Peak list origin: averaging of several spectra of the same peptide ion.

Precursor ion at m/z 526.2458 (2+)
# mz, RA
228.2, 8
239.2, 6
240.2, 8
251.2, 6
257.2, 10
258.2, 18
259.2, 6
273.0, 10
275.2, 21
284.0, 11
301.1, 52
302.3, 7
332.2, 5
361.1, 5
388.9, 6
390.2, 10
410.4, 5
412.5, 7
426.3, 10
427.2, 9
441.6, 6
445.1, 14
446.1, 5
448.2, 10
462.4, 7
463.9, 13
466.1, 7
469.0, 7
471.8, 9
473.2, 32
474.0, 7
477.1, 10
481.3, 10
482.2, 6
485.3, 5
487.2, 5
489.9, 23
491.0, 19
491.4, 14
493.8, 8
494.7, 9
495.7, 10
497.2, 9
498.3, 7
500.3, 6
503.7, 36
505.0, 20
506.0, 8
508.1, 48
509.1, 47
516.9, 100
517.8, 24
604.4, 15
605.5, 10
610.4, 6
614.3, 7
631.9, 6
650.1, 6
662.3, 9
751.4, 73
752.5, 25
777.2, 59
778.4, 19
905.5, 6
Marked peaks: y2 +QK (275.2), y3 +D (390.2), y5 +VD (604.4), y6 +F (751.4), b2 +YH (301.1), b3 +F (448.2), b5 +VD (662.3), b6 +D (777.2), b7 +Q (905.5), y2-H2O (257.2), y2-NH3 (258.2), y4-H2O (487.2), parent-H2O 2+ (516.9), y6 M+1 (752.5)
Ranked matches:
  YHFVDDQK 99%
Order taken from the database: Y1-H2, V4-D5

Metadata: The sample was sourced from Schizosaccharomyces pombe. Which fragmentation method? CID. Fragment tolerance: 0.5 m/z.